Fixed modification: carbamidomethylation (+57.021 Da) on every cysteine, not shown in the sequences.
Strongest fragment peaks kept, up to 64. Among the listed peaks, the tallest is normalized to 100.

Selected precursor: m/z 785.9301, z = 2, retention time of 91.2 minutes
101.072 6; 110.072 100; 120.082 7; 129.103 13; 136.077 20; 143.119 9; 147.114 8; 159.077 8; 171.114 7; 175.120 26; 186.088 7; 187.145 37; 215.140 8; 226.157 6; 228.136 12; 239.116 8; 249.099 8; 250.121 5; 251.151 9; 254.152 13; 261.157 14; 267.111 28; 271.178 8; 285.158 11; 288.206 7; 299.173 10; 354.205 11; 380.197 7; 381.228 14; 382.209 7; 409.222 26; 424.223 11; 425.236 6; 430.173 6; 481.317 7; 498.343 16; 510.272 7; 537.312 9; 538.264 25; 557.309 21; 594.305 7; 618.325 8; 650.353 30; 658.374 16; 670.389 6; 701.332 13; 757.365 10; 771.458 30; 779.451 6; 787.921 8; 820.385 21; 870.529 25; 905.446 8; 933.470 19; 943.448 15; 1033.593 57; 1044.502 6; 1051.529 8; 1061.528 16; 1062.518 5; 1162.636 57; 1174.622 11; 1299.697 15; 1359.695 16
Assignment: SAIHEYVLCPLIR 99%
Modifications: only the fixed ones
Formula: C71H115N19O19S
Precursor error: +7.6 ppm
Share of listed intensity explained: 60%
Backbone bonds with an ion: 10 of 12
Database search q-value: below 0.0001
Order taken from the database: S1-A2, P10-L11
Labelled peaks:
101.072 6 (none); 110.072 100 (imm(H)); 120.082 7 (none); 129.103 13 (none); 136.077 20 (imm(Y)); 143.119 9 (none); 147.114 8 (none); 159.077 8 (b(2)); 171.114 7 (none); 175.120 26 (y(1)); 186.088 7 (none); 187.145 37 (none); 215.140 8 (none); 226.157 6 (none); 228.136 12 (none); 239.116 8 (internal HE-CO); 249.099 8 (internal HE-H2O); 250.121 5 (none); 251.151 9 (internal IH); 254.152 13 (b(3)-H2O); 261.157 14 (none); 267.111 28 (internal HE); 271.178 8 (y(2)-NH3); 285.158 11 (none); 288.206 7 (y(2)); 299.173 10 (none); 354.205 11 (none); 380.197 7 (internal IHE); 381.228 14 (a(4)); 382.209 7 (none); 409.222 26 (b(4)); 424.223 11 (none); 425.236 6 (none); 430.173 6 (internal HEY); 481.317 7 (y(4)-NH3); 498.343 16 (y(4)); 510.272 7 (a(5)); 537.312 9 (none); 538.264 25 (b(5)); 557.309 21 (none); 594.305 7 (none); 618.325 8 (none); 650.353 30 (y(10)(2+)); 658.374 16 (y(5)); 670.389 6 (none); 701.332 13 (b(6)); 757.365 10 (none); 771.458 30 (y(6)); 779.451 6 (none); 787.921 8 (none); 820.385 21 (none); 870.529 25 (y(7)); 905.446 8 (none); 933.470 19 (none); 943.448 15 (none); 1033.593 57 (y(8)); 1044.502 6 (none); 1051.529 8 (none); 1061.528 16 (none); 1062.518 5 (none); 1162.636 57 (y(9)); 1174.622 11 (none); 1299.697 15 (y(10)); 1359.695 16 (none)

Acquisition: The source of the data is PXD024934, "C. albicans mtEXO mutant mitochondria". Taxon: Candida albicans. Peptides were produced with trypsin as the protease. Precursors were fragmented using HCD; instrument: LTQ Orbitrap Elite.